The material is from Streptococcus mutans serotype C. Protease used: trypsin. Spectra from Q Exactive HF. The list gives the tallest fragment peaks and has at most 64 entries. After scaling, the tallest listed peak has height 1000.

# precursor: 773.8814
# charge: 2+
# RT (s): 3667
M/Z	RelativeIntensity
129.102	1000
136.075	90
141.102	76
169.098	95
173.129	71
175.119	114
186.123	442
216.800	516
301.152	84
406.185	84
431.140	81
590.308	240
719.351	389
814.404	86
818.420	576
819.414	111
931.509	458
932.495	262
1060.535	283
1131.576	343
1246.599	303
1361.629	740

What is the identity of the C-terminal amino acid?
It is arginine (R).

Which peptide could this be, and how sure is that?
GKDDAELVEALC(cam)AR
Estimated confidence: 99%

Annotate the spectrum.
169.098 b2-NH3+, 175.119 y1+, 186.123 b2+, 301.152 b3+, 406.185 y3+, 431.140 int DDAE, 590.308 y5+, 719.351 y6+, 818.420 y7+, 931.509 y8+, 1060.535 y9+, 1131.576 y10+, 1246.599 y11+, 1361.629 y12+

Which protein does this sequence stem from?
Aldehyde-alcohol dehydrogenase (adhE, A0AAX1K2M4), residues 815 to 828.

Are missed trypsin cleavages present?
Yes, 1; the enzyme did not cut after K2.

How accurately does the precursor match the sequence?
Calc. m/z 773.8801, error +1.6 ppm.